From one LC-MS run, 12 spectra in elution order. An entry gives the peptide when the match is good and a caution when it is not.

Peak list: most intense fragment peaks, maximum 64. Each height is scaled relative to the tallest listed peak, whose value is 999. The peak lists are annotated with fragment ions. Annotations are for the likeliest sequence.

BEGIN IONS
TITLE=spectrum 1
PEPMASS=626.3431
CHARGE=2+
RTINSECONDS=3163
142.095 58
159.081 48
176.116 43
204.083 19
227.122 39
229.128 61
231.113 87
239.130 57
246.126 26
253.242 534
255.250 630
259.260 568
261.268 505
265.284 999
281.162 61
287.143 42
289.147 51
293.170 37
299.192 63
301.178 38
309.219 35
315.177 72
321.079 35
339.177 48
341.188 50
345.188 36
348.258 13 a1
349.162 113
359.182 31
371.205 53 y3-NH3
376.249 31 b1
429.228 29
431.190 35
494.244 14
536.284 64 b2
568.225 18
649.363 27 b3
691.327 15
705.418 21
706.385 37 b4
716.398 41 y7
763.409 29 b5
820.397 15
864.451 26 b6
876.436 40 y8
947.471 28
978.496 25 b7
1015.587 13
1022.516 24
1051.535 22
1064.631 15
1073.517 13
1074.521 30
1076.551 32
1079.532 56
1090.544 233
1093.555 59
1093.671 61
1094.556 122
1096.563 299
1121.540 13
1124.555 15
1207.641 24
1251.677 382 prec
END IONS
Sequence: [+304.2071]-AC[+57.0215]IGGTNVR
Estimated probability: 0.85
Also possible: anything else (confidence 0.15)
Modifications: a TMTpro tag on the N-terminus and carbamidomethylation on C2 | Mass error: -0.8 ppm | Matched intensity: 12% | Backbone bonds with an ion: 7 of 8 | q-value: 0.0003

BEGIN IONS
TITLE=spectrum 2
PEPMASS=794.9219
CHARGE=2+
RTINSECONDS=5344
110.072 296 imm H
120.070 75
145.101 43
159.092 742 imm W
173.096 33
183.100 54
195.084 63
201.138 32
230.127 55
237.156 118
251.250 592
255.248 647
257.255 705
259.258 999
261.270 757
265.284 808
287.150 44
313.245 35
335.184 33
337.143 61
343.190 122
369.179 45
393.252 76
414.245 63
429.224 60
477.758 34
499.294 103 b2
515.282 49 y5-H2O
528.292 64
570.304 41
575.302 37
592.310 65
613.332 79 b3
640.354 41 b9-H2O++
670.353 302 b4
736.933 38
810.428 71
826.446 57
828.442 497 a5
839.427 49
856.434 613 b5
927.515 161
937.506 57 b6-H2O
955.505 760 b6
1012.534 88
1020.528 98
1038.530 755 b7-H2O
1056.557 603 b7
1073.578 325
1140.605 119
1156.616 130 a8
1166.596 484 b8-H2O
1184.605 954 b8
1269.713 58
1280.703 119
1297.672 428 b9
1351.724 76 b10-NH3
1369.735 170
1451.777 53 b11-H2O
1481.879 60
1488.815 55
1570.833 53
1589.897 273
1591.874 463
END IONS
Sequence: [+304.2071]-GHNGWVTQIATT
Estimated probability: 0.99
Modifications: a TMTpro tag on the N-terminus | Mass error: -2.4 ppm | Matched intensity: 47% | Backbone bonds with an ion: 8 of 11 | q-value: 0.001

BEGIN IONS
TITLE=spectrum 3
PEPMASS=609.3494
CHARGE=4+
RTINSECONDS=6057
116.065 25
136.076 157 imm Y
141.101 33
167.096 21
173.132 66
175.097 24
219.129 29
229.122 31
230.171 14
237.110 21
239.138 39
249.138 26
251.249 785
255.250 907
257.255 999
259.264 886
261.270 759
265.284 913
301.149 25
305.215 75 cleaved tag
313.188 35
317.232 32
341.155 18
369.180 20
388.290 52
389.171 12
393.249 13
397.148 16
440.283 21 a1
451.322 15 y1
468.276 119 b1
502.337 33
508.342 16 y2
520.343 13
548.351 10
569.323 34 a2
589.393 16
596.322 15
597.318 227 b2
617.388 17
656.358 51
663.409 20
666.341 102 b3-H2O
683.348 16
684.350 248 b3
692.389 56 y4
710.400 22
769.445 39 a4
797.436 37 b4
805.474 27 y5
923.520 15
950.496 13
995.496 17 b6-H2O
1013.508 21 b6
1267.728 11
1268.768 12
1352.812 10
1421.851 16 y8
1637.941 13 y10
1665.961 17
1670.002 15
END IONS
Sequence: [+304.2071]-YESLTDPSK[+304.2071]LDS[-18.0106]GK[+304.2071]
Estimated probability: 0.35
Also possible: [+304.2071]-YESLTDPS[-18.0106]K[+304.2071]LDSGK[+304.2071] (confidence 0.25); [+304.2071]-YESLTDPSK[+304.2071]LD[-18.0106]SGK[+304.2071] (confidence 0.25); anything else (confidence 0.15)

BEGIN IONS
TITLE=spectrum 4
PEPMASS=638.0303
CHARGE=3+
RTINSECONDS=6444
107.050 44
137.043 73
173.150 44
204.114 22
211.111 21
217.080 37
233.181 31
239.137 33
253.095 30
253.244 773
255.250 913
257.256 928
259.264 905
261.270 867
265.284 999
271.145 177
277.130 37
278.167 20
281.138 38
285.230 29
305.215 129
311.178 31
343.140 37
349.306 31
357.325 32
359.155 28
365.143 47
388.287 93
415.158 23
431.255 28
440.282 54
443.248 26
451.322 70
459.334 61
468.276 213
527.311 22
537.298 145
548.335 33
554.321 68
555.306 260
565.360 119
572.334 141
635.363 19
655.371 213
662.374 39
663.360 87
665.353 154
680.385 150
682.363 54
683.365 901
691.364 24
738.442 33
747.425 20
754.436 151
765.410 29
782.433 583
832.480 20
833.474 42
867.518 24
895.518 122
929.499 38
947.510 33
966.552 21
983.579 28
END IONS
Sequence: no confident match

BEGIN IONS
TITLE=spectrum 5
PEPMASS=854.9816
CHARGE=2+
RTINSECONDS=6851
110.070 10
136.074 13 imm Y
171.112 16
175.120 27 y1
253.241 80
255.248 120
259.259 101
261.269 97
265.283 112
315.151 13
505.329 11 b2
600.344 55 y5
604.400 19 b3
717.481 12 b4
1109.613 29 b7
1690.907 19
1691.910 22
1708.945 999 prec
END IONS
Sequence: [+304.2071]-SLVINYDLPTNR
Estimated probability: 0.90
Modifications: a TMTpro tag on the N-terminus | Mass error: +0.4 ppm | Matched intensity: 66% | Backbone bonds with an ion: 5 of 11 | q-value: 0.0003

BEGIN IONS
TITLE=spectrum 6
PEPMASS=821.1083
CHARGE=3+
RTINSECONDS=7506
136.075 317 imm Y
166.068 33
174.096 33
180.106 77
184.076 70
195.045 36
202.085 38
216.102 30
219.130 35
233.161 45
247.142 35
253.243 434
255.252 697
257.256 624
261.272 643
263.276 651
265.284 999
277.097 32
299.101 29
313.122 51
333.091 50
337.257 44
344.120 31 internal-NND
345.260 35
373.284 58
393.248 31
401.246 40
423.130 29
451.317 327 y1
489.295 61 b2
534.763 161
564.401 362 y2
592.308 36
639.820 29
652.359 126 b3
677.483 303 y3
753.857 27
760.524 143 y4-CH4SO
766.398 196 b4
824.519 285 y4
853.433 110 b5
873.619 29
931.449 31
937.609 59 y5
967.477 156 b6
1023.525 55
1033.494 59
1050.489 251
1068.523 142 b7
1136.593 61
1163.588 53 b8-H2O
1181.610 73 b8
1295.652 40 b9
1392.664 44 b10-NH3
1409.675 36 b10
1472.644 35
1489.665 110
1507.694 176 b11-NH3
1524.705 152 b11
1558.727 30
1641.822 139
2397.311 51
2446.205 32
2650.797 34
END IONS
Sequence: [+304.2071]-PSYNSNTLNNDIM[+15.9949]LIK[+304.2071]
Estimated probability: 0.99
Modifications: a TMTpro tag on the N-terminus, oxidation on M13 and a TMTpro tag on K16 | Mass error: -6.0 ppm | Matched intensity: 35% | Backbone bonds with an ion: 14 of 15 | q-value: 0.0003

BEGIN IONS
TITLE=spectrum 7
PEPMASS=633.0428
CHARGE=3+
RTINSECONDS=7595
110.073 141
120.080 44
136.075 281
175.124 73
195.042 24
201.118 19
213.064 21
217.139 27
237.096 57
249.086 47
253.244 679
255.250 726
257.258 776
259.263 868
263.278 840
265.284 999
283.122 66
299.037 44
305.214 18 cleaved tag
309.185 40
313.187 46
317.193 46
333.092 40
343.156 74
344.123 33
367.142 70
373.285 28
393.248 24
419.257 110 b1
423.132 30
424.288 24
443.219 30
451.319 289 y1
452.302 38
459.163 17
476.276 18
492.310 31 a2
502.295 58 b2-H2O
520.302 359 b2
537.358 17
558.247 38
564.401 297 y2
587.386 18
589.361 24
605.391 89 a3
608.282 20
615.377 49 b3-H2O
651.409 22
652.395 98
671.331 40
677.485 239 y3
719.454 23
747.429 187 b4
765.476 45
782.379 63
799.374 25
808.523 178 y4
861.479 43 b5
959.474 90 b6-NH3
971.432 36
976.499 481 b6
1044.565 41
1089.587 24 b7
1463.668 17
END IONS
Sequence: [+304.2071]-NTLNNDIMLIK[+304.2071]
Estimated probability: 0.99
Modifications: a TMTpro tag on the N-terminus and a TMTpro tag on K11 | Mass error: +3.5 ppm | Matched intensity: 27% | Backbone bonds with an ion: 9 of 10 | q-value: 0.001

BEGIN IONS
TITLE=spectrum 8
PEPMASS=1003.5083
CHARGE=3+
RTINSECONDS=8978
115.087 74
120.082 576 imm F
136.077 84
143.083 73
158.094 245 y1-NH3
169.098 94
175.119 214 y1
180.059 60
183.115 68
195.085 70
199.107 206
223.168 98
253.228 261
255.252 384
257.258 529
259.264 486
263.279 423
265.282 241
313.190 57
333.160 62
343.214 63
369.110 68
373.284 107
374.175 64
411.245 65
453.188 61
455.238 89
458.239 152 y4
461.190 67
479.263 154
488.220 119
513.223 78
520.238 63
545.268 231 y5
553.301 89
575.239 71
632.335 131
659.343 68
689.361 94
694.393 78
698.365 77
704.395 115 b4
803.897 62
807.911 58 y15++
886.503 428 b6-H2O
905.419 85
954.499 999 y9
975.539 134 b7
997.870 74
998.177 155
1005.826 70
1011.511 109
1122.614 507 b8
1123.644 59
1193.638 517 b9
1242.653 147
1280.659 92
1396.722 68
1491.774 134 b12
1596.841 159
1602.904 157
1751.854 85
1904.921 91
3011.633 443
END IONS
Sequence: [+304.2071]-AVDNLSAFASNPEFSSIPAQISPEGR
Estimated probability: 0.90
Modifications: a TMTpro tag on the N-terminus | Mass error: -6.0 ppm | Matched intensity: 39% | Backbone bonds with an ion: 10 of 25 | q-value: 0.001

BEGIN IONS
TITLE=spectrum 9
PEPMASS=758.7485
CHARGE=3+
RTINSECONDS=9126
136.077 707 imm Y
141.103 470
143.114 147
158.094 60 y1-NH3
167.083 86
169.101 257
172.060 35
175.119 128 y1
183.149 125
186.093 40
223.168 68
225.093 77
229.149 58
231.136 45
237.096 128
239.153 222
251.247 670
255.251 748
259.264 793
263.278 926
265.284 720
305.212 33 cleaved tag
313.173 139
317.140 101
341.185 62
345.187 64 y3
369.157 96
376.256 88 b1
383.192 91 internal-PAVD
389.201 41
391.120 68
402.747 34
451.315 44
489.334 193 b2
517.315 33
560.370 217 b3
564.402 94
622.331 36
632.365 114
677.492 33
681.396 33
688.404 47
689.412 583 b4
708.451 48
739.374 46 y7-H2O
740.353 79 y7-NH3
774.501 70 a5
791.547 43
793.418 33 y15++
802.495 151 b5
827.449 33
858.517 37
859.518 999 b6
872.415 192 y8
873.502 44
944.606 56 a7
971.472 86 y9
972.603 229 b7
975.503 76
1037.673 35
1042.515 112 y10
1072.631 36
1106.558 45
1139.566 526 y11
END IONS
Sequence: [+304.2071]-AIAELGIYPAVDPLDST[-18.0106]SR
Estimated probability: 0.50
Also possible: [+304.2071]-AIAELGIYPAVDPLDSTS[-18.0106]R (confidence 0.35); anything else (confidence 0.15)

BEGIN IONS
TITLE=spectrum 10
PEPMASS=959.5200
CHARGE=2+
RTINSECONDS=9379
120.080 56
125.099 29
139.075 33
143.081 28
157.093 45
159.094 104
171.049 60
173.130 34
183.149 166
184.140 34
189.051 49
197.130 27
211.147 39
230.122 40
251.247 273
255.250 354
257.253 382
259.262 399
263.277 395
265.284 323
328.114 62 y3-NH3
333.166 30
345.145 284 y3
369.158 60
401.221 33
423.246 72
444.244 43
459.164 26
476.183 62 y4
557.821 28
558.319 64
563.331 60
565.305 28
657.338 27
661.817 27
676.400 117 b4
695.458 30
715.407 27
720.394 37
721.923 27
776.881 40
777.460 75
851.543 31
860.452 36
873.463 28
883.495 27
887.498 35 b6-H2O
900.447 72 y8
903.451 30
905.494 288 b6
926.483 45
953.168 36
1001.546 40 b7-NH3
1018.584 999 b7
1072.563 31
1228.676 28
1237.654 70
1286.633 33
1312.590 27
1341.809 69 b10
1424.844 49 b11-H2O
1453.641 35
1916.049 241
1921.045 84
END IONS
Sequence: [+304.2071]-NGSITQIPILTMPND
Estimated probability: 0.80
Also possible: anything else (confidence 0.20)

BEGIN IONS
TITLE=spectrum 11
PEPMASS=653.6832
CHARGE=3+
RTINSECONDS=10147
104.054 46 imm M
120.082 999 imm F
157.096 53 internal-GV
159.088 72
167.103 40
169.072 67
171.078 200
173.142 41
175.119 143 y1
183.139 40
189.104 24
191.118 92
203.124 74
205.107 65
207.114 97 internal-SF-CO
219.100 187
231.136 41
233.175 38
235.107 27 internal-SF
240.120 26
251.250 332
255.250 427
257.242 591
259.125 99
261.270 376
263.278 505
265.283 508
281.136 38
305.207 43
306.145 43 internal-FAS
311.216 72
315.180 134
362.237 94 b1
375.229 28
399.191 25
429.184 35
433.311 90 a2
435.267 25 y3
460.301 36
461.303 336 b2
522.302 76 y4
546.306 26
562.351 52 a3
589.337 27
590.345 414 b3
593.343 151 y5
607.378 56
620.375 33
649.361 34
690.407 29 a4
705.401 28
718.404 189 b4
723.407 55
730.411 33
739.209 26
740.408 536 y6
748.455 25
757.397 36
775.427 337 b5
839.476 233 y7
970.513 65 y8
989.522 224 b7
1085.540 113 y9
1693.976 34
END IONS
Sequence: [+304.2071]-GVEQGVDMVFASFIR
Estimated probability: 0.99
Modifications: a TMTpro tag on the N-terminus | Mass error: +1.1 ppm | Matched intensity: 48% | Backbone bonds with an ion: 13 of 14 | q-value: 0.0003

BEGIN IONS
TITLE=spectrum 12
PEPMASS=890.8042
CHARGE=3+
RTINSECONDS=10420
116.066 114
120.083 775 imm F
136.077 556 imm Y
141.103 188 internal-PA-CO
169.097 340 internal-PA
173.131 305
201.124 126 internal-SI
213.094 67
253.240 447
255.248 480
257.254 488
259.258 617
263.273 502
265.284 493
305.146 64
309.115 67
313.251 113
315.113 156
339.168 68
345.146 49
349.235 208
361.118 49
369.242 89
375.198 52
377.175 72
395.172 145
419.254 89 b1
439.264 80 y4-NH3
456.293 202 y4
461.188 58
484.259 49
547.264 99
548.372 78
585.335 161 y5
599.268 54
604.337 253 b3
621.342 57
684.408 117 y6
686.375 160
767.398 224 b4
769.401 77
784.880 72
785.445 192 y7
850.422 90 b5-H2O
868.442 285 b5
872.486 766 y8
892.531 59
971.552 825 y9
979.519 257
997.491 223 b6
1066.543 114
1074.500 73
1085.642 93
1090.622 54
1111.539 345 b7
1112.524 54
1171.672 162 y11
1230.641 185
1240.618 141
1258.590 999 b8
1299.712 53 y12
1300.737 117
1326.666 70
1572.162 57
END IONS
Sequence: [+304.2071]-NANYTENFIQSIVSTVEPALR
Estimated probability: 0.99
Modifications: a TMTpro tag on the N-terminus | Mass error: -2.9 ppm | Matched intensity: 52% | Backbone bonds with an ion: 15 of 20 | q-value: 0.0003

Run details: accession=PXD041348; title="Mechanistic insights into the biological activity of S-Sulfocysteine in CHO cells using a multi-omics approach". The sample was obtained from Cricetulus griseus. Recorded for this sample: run type: fraction series; strain: CHO-K1 GS; material: cells; extract: tryptic peptides, high pH reversed-phase fraction; fraction: fraction 3. Protease for the digest: trypsin. Spectra were acquired on timsTOF Pro.